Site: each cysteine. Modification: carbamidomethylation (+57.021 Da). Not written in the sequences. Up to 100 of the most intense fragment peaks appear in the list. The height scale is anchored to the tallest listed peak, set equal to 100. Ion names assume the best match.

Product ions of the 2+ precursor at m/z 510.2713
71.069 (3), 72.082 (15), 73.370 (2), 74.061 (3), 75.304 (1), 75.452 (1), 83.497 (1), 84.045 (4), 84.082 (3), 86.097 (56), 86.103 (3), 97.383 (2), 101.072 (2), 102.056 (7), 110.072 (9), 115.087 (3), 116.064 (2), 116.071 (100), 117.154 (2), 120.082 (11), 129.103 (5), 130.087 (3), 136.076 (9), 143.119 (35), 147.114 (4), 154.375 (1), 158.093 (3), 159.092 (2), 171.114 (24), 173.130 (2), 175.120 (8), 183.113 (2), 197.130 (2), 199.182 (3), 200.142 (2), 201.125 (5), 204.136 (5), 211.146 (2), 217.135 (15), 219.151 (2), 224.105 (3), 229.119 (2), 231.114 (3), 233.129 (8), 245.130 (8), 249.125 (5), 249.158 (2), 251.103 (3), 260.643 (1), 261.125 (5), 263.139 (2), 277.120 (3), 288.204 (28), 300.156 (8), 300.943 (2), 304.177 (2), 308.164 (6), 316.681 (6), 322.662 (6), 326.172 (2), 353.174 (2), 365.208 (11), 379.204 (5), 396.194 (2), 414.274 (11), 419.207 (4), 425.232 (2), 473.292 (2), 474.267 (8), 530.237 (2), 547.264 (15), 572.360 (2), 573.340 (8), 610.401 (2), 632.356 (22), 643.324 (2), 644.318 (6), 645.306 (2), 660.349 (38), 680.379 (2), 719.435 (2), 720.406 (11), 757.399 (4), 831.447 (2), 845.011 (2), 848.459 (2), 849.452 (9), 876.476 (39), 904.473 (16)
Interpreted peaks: 116.071 y1 +P, 263.139 y2 +F, 304.177 b2 +FR, 419.207 b3 +D, 547.264 b4 +Q, 660.349 b5 +L, 757.399 b6 +P, 379.204 b6^2, 904.473 b7 +F, 245.130 y2-H2O, 530.237 b4-NH3, 643.324 b5-NH3, 632.356 a5, 876.476 a7, 84.045 immonium Q-NH3, 86.097 immonium L/I, 101.072 immonium Q, 120.082 immonium F
What it could be:
  FRDQLPFP (98%)
Molecular formula: C49H70N12O12; Calculated mass: 1018.5236 Da; Explained intensity: 47%; Bonds covered: 6 of 7; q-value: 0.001; Measured neutral mass: 1018.528 Da; Order not shown by the fragments: F1-R2

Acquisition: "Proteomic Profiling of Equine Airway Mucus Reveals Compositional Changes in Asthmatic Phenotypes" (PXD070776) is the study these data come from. Source species: Equus caballus. Conditions of this sample: material: airway mucus from bronchoalveolar lavage fluid; extract: Alcian Blue precipitated mucus pellet, FASP tryptic digest. Digestion was done with trypsin. The instrument was Q Exactive HF, and the fragmentation method was HCD.